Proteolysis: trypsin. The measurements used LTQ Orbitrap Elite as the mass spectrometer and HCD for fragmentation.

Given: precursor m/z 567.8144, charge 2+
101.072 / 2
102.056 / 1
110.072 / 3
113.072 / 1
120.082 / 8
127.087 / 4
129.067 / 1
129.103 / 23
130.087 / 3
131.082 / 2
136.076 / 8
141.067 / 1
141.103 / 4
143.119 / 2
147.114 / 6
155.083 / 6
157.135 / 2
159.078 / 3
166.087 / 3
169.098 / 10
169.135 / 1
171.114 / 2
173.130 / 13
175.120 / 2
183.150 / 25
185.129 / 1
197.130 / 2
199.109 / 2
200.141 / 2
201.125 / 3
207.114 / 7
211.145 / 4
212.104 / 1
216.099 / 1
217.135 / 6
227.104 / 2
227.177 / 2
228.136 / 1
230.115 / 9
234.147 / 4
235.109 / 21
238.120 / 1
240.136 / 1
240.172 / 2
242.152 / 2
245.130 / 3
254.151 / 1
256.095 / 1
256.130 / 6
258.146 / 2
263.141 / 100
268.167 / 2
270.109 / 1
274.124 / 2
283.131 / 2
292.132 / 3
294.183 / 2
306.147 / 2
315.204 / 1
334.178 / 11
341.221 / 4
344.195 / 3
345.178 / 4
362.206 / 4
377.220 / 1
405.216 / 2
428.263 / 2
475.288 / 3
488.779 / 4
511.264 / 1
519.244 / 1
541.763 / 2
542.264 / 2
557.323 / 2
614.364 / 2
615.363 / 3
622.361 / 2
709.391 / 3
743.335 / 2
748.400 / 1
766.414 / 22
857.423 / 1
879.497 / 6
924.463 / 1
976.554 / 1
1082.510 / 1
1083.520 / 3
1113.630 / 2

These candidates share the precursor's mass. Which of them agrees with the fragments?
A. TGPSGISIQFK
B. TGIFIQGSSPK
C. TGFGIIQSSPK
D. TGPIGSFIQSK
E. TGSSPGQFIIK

Result: D, TGPIGSFIQSK.

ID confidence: 0.99
Peak annotations: 101.072 [imm. Q], 120.082 [imm. F], 129.103 [y1-18], 130.087 [y1-17], 131.082 [a2], 141.067 [b2-18], 147.114 [y1], 159.078 [b2], 228.136 [a3], 234.147 [y2], 238.120 [b3-18], 240.136 [int. IGS-18], 256.130 [b3], 258.146 [int. IGS], 268.167 [int. GPI], 292.132 [int. GSF], 344.195 [y3-18], 345.178 [y3-17], 362.206 [y3], 405.216 [int. IGSF], 475.288 [y4], 488.779 [y9(2+)], 622.361 [y5], 709.391 [y6], 748.400 [y7-18], 766.414 [y7], 879.497 [y8], 976.554 [y9]